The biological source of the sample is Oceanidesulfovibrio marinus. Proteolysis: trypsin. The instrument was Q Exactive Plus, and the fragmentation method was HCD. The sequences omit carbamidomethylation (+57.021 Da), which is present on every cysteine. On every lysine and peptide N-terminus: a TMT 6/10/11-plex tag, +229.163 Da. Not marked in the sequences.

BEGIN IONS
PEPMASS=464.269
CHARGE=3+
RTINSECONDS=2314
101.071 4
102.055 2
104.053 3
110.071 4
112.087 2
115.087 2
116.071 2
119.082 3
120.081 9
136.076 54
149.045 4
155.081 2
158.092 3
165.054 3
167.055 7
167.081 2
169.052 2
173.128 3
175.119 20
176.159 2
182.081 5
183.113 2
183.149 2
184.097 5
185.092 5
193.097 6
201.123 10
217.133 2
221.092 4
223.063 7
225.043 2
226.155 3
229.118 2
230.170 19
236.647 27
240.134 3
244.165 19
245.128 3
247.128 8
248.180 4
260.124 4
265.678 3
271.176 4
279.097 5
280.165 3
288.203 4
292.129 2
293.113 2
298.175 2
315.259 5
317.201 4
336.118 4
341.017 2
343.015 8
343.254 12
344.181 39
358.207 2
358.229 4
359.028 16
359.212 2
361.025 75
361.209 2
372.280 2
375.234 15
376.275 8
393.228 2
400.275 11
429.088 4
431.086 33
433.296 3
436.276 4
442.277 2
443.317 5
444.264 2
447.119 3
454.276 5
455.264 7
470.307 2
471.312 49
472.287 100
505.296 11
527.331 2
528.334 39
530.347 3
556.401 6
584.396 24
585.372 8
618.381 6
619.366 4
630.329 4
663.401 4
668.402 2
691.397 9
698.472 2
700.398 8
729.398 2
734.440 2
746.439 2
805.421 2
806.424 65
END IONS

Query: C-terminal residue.
R = arginine.

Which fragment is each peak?
175.119,y1 +R
288.203,y2 +I
375.234,y3 +S
472.287,y4 +P
236.647,y4(2+)
585.372,y5 +I
700.398,y6 +D
343.254,b1 +I
400.275,b2 +G
471.312,b3 +A
528.334,b4 +G
691.397,b5 +Y
806.424,b6 +D
158.092,y1-NH3
271.176,y2-NH3
358.207,y3-NH3
454.276,y4-H2O
455.264,y4-NH3
315.259,a1
372.280,a2
443.317,a3
663.401,a5
167.081,internal-PS-H2O
173.128,internal-SI-CO
183.113,internal-SI-H2O
185.092,internal-PS
193.097,internal-GY-CO
201.123,internal-SI
221.092,internal-GY
229.118,internal-DI
279.097,internal-YD
280.165,internal-IPS-H2O
292.129,internal-AGY
298.175,internal-IPS
336.118,internal-GYD
112.087,imm R-NH3
136.076,imm Y
230.170,whole tag

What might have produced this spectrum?
IGAGYDIPSIR
Confidence: 0.99

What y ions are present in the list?
y1, y2, y3, y4, y5 and y6.